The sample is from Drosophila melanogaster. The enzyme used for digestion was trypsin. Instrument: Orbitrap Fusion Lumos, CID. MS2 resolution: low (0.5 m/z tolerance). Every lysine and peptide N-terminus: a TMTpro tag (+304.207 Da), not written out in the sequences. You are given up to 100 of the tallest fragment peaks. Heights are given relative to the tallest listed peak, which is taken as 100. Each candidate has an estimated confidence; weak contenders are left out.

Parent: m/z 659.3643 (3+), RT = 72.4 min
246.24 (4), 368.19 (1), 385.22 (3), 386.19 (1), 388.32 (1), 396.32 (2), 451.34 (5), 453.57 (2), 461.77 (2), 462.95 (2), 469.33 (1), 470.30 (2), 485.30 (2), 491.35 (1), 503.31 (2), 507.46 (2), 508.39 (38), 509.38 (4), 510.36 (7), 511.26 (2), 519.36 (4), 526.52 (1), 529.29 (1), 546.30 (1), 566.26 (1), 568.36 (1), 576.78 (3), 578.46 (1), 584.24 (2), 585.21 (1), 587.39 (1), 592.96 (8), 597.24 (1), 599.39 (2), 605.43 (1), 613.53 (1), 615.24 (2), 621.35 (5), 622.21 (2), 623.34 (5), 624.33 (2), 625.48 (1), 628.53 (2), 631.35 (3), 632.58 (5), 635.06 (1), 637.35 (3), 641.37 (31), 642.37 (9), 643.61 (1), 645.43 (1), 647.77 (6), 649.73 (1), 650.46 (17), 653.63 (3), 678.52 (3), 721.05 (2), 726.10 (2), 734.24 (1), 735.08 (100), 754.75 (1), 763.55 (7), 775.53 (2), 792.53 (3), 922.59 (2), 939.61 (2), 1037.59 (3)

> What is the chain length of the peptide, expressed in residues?
12 amino acid residues.

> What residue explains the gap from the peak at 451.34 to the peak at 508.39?
The residue mass of glycine (G) is 57.02, which matches the gap of 57.05.

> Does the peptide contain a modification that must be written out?
Yes, namely oxidation on M3.

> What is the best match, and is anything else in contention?
DQM[+15.9949]QTLFGNIGK [0.99]

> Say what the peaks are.
| m/z | ion |
|---|---|
| 735.08 | b10++ |
| 508.39 | y2 |
| 641.37 | y9++ |
| 592.96 | b7++ |
| 510.36 | b6-H2O++ |
| 763.55 | b11++ |
| 451.34 | y1 |
| 519.36 | b6++ |
| 509.38 | y2 isotope |
| 792.53 | y5 |
| 1037.59 | b6 |
| 775.53 | y5-NH3 |

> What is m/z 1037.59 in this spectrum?
The ion b6 accounts for m/z 1037.59: the first 6 residues (DQMQTL), charge 1+.

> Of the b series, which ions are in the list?
b6, b7, b10 and b11.

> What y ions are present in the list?
y1, y2, y5 and y9.

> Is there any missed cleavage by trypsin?
No missed cleavages.